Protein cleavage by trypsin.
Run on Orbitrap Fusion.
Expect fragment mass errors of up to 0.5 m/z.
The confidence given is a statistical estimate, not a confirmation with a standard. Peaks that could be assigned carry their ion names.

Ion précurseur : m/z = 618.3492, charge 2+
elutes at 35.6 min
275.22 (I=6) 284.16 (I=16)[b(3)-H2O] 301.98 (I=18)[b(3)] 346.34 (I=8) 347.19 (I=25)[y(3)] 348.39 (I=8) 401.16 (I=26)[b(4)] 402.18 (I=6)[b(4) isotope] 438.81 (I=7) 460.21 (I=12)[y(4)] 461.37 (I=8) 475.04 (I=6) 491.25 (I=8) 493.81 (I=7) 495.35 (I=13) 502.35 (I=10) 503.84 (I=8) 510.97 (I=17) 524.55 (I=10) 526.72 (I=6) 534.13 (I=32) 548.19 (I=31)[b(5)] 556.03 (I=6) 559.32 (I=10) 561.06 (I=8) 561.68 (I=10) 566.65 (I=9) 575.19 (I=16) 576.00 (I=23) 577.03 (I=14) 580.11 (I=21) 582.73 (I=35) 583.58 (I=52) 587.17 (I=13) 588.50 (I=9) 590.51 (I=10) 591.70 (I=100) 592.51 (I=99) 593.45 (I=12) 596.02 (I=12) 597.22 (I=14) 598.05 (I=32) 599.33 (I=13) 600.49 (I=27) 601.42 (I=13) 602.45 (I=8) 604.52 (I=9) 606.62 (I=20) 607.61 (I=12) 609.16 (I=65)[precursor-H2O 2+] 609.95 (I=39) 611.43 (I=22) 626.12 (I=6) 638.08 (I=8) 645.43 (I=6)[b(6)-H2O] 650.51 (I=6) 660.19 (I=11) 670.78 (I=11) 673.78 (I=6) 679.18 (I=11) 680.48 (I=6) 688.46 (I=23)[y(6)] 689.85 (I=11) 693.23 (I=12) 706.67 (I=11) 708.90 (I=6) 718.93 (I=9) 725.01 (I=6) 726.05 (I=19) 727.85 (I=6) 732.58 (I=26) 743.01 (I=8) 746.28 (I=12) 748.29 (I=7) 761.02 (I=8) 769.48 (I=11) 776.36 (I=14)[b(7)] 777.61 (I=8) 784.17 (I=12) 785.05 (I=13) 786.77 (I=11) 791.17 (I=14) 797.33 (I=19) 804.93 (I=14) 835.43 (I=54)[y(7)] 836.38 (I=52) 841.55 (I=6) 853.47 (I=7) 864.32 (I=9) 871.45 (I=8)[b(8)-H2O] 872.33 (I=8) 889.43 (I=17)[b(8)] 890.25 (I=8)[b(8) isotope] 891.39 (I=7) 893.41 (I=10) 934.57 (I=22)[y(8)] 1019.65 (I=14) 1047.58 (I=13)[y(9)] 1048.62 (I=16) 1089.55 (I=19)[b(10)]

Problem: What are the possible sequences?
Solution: STLVFDILAEK
Match probability: 0.99